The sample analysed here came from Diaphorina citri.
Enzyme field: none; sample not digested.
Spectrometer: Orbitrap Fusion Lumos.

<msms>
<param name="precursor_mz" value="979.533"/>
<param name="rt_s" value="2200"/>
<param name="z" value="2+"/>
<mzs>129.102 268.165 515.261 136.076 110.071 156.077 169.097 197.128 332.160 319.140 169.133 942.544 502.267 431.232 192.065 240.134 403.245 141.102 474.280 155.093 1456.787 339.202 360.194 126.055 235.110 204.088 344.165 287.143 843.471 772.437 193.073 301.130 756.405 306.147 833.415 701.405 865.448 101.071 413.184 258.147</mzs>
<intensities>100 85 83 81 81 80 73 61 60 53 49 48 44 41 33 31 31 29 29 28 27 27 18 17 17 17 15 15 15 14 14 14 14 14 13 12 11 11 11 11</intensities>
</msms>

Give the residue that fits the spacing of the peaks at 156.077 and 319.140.
gap=163.063; residue=tyrosine (Y); residue mass=163.063

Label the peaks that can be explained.
110.071 [imm H]; 136.076 [imm Y]; 141.102 [int. AP-CO]; 156.077 [y1]; 169.097 [int. AP]; 169.133 [a2]; 197.128 [b2]; 235.110 [int. AY]; 240.134 [int. APA]; 268.165 [b3]; 301.130 [y2-H2O]; 306.147 [int. AYA]; 319.140 [y2]; 332.160 [int. YAP]; 339.202 [int. AAVP]; 360.194 [int. PVY]; 431.232 [b4]; 502.267 [b5]; 515.261 [y4]; 756.405 [y7]; 833.415 [b8]; 1456.787 [y14]

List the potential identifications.
PVAYAPAYAAKVAAVPVYH
Assignment confidence: near certain, 99%
Lower-ranked matches: n/a

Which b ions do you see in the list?
b2, b3, b4, b5 and b8.

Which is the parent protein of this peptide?
Cuticle protein 7-like (LOC103519424, A0A1S3DIR9), residues 175 to 193.

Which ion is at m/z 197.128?
m/z 197.128 represents b2, namely the first 2 residues (PV), charge 1+.